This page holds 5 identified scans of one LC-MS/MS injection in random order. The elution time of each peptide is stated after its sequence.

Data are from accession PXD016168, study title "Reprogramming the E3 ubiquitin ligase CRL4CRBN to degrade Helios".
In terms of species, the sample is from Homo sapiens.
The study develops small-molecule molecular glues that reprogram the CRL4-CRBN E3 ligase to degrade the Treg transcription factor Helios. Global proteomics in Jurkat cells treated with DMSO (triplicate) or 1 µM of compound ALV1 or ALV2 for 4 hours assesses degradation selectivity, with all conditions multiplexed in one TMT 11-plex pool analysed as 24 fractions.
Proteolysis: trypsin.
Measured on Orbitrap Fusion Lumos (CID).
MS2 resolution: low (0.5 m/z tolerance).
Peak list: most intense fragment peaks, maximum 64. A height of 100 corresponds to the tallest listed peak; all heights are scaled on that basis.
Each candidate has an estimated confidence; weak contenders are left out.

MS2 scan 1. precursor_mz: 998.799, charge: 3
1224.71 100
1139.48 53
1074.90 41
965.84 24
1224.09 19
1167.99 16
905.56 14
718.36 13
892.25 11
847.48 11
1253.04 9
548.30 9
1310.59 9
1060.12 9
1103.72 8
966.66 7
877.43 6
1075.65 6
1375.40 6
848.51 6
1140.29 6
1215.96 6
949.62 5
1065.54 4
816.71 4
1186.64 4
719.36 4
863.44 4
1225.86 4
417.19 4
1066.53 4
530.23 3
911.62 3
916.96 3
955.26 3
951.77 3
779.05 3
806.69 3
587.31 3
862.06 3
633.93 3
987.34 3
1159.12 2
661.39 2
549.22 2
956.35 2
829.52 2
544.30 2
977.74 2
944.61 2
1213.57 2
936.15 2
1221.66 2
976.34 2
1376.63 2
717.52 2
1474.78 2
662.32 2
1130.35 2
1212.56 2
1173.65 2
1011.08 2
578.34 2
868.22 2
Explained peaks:
- 1139.48: b21^2
- 1074.90: b20^2
- 965.84: b18^2
- 1224.09: b23^2
- 1167.99: b22^2
- 718.36: y7
- 892.25: b17^2
- 847.48: y8
- 1253.04: b24^2
- 548.30: y5
- 1310.59: b25^2
- 848.51: y8 M+1
- 1065.54: y10
- 719.36: y7 M+1
- 1066.53: y10 M+1
- 530.23: y5-18
- 911.62: y17^2
- 806.69: b15^2
- 661.39: y6
- 549.22: y5 M+1
- 829.52: b7
- 544.30: b4
- 1474.78: b14
- 1212.56: y11
- 1173.65: b11
Best match: (tmt)-GIGSPSTDASASDVHGNFAFEGIGDEDL
Match confidence: 0.99
Alternatives: none in contention
tR = 168.1 min

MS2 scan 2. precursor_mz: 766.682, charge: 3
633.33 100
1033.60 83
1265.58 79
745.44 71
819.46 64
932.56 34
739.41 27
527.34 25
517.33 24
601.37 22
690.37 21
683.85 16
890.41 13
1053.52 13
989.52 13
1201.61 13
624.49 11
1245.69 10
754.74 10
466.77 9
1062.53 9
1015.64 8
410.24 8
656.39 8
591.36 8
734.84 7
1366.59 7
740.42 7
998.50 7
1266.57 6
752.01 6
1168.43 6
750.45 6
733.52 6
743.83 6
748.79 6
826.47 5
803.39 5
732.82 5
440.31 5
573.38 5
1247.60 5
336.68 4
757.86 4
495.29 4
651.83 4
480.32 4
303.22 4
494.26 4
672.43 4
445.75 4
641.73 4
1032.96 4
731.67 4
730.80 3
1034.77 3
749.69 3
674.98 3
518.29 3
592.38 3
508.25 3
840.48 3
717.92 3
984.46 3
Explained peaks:
- 633.33: y10^2
- 1033.60: b7
- 1265.58: y10
- 819.46: b5
- 932.56: b6
- 739.41: b11-18^2
- 527.34: y4
- 517.33: b7^2
- 690.37: b4
- 683.85: y11^2
- 890.41: y7
- 1053.52: y8
- 989.52: b15-18^2
- 624.49: y10-18^2
- 1245.69: b9
- 466.77: b6^2
- 1062.53: b16^2
- 1015.64: b7-18
- 656.39: y5
- 591.36: b3
- 1366.59: y11
- 998.50: b15^2
- 1266.57: y10 M+1
- 803.39: y6
- 440.31: y3
- 573.38: b3-18
- 1247.60: y10-18
- 303.22: y2
- 672.43: b4-18
- 445.75: y7^2
- 1034.77: b7 M+1
- 592.38: b3 M+1
Best match: (tmt)-NC(cam)SVELTPDYSM(ox)ESHQR
Match confidence: 0.99
Alternatives: none in contention
tR = 31.5 min

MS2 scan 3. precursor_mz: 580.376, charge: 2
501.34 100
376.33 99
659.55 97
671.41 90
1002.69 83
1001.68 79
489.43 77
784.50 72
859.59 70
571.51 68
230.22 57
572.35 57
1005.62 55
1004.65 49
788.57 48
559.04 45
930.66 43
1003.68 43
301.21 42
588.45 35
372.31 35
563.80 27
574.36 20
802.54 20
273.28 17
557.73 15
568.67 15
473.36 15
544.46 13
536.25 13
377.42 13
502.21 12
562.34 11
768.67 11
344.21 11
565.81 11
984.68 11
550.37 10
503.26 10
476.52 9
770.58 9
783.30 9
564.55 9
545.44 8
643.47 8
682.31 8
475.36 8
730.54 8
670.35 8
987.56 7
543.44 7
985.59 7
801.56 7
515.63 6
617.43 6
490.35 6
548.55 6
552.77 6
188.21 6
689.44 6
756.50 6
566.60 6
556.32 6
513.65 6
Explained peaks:
- 501.34: b3
- 376.33: y1
- 659.55: y4
- 671.41: b5
- 489.43: y2
- 784.50: b6
- 859.59: y6
- 571.51: prec-18^2
- 788.57: y5
- 301.21: b1
- 588.45: y3
- 372.31: b2
- 273.28: a1
- 473.36: a3
- 377.42: y1 M+1
- 502.21: b3 M+1
- 344.21: a2
- 770.58: y5-18
- 643.47: a5
- 490.35: y2 M+1
- 756.50: a6
Best match: (tmt)-AAEAVLK(tmt)
Match confidence: 0.98
Alternatives: none in contention
tR = 52.6 min

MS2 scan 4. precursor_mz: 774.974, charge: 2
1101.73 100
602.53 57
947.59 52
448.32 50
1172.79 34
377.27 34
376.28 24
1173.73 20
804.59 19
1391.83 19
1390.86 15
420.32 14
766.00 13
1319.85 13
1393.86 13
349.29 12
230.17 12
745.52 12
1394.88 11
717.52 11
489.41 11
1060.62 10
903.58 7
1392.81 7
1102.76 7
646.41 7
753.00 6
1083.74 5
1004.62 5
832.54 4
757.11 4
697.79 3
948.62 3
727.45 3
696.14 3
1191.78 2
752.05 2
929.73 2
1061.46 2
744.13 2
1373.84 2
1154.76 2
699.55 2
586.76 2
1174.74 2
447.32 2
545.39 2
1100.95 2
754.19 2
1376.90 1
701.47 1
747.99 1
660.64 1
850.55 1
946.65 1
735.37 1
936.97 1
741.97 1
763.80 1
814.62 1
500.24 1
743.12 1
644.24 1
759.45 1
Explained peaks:
- 1101.73: y8
- 602.53: y3
- 947.59: b7
- 448.32: b2
- 1172.79: y9
- 377.27: b1
- 376.28: y1
- 1173.73: b9
- 804.59: y5
- 420.32: a2
- 766.00: prec-18^2
- 349.29: a1
- 745.52: b5
- 717.52: y4
- 489.41: y2
- 1060.62: b8
- 903.58: y6
- 1102.76: y8 M+1
- 646.41: b4
- 1083.74: y8-18
- 1004.62: y7
- 832.54: b6
- 948.62: b7 M+1
- 727.45: b5-18
- 929.73: b7-18
- 1061.46: b8 M+1
- 1174.74: b9 M+1
Best match: (tmt)-FAPTVSDLLK(tmt)
Match confidence: 0.99
Alternatives: none in contention
tR = 173.1 min

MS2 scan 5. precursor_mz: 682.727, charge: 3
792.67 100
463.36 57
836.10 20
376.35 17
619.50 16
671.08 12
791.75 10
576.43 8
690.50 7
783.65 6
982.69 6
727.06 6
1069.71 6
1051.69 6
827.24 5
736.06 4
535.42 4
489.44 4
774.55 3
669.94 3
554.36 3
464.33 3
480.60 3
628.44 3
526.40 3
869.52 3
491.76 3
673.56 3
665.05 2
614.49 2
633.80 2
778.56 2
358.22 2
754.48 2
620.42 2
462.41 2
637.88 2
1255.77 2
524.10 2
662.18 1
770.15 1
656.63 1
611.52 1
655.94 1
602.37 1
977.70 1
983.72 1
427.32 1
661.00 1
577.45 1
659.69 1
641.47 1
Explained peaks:
- 792.67: b12^2
- 463.36: y2
- 836.10: b13^2 or y13-18^2
- 376.35: y1
- 619.50: b9-18^2
- 576.43: y3
- 690.50: y4
- 783.65: b12-18^2
- 982.69: b7
- 727.06: b11-18^2
- 1069.71: b8
- 1051.69: b8-18
- 736.06: b11^2
- 535.42: b8^2
- 489.44: y6^2
- 774.55: y5-17
- 669.94: b10-18^2
- 554.36: b3
- 464.33: y2 M+1
- 628.44: b9^2
- 869.52: b6
- 491.76: b7^2
- 673.56: y4-17
- 358.22: b1
- 754.48: b5
- 1255.77: b9
- 983.72: b7 M+1
- 577.45: y3 M+1
- 641.47: b4
Best match: (tmt)-QPVSLDLSWTNISK(tmt)
Match confidence: 0.99
Alternatives: none in contention
tR = 181.5 min